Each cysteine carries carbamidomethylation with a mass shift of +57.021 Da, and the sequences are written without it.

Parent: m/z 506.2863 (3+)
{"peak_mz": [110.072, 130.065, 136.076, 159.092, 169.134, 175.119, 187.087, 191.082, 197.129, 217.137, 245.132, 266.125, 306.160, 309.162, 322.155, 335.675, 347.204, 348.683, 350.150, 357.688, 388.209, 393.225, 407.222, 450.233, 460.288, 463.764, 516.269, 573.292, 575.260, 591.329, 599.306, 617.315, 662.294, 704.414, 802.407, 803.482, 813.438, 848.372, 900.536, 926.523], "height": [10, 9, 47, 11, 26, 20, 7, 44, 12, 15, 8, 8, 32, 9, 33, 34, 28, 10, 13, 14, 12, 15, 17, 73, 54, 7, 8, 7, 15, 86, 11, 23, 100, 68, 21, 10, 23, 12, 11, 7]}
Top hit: LHHQTPVIMLTAR, 99%
Mods: none; Calculated monoisotopic mass: 1515.8344 Da; Precursor error: +1.8 ppm; Bonds covered: 9 of 12; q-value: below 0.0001; Protein match: Transcriptional regulatory protein CpxR (cpxR, A0A6L9JQA2); Taxon: Photorhabdus laumondii; Neutral mass: 1515.837 Da; Order taken from the database: L1-H3, T11-A12
Identified fragments: 175.12 (y1); 347.20 (y3); 460.29 (y4); 591.33 (y5); 704.41 (y6); 803.48 (y7); 900.54 (y8); 388.21 (b3); 516.27 (b4); 617.32 (b5); 309.16 (b5²⁺); 357.69 (b6²⁺); 813.44 (b7); 407.22 (b7²⁺); 926.52 (b8); 463.76 (b8²⁺); 599.31 (b5-H2O); 348.68 (b6-H2O²⁺); 169.13 (internal PV-CO); 197.13 (internal PV); 217.14 (internal IM-CO); 245.13 (internal IM); 266.13 (internal HQ); 110.07 (imm(H))

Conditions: Sample from Photorhabdus laumondii. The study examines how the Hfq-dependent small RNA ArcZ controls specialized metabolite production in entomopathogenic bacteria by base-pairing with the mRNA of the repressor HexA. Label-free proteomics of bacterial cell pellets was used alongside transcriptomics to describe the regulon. The proteins had been digested by trypsin. Instrument = Q Exactive.